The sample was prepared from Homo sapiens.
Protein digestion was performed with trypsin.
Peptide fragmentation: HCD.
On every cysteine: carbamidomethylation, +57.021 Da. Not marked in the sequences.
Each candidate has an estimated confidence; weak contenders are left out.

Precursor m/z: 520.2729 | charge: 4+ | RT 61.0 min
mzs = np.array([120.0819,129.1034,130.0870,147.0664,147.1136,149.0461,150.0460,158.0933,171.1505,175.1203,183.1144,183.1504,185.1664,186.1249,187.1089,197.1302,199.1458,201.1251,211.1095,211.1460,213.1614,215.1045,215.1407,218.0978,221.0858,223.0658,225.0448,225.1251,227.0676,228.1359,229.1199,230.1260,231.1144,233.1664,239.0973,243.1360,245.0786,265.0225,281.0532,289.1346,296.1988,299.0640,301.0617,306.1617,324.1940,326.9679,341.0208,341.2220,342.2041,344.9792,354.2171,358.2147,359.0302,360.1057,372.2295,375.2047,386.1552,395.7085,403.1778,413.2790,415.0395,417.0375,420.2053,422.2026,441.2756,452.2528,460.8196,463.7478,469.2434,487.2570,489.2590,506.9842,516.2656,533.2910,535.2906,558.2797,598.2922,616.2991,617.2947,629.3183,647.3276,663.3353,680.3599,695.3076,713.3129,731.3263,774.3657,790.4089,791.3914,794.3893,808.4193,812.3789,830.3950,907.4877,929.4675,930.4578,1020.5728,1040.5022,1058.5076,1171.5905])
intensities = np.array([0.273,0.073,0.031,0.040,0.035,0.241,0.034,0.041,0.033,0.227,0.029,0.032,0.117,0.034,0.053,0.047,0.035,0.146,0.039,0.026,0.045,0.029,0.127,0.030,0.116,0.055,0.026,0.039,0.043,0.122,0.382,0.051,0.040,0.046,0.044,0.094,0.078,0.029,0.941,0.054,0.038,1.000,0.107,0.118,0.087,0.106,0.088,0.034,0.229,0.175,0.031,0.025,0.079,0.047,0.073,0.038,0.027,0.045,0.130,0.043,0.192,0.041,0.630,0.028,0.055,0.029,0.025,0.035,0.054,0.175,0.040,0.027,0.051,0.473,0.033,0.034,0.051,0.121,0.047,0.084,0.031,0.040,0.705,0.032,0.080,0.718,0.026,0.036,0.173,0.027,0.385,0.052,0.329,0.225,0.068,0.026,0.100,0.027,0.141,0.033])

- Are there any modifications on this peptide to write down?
  No, there is none to report.

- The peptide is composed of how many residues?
  The peptide is 18 residues long.

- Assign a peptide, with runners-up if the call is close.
  KGSVDEDVVELVQFLNMR (secure, 99%)

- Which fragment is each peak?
  175.12 → y1+
306.16 → y2+
420.21 → y3+
533.29 → y4+
680.36 → y5+
808.42 → y6+
907.49 → y7+
1020.57 → y8+
186.12 → b2+
372.23 → b4+
487.26 → b5+
616.30 → b6+
731.33 → b7+
830.40 → b8+
929.47 → b9+
1058.51 → b10+
1171.59 → b11+
158.09 → y1-NH3+
289.13 → y2-NH3+
403.18 → y3-NH3+
516.27 → y4-NH3+
663.34 → y5-NH3+
791.39 → y6-NH3+
354.22 → b4-H2O+
469.24 → b5-H2O+
598.29 → b6-H2O+
713.31 → b7-H2O+
812.38 → b8-H2O+
1040.50 → b10-H2O+
171.15 → internal VV-CO
185.17 → internal LV-CO
187.11 → internal SV
199.15 → internal VV
201.13 → internal VE-CO
211.11 → internal VE-H2O
213.16 → internal LV
215.10 → internal VD
215.14 → internal EL-CO
225.13 → internal EL-H2O
227.07 → internal DE-H2O
228.14 → internal VQ
229.12 → internal VE
243.14 → internal EL
245.08 → internal DE
324.19 → internal VEL-H2O
341.22 → internal LVQ
342.20 → internal VEL
360.11 → internal DED
375.20 → internal VQF
441.28 → internal VVEL
120.08 → F immonium
230.13 → internal VE iso1

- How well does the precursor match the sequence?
  Expected m/z 520.2701; deviation +5.3 ppm.

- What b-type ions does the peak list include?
  b2, b4, b5, b6, b7, b8, b9, b10 and b11.

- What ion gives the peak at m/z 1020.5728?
  The signal at m/z 1020.5728 is annotated y8+: the last 8 residues (LVQFLNMR), charge 1+.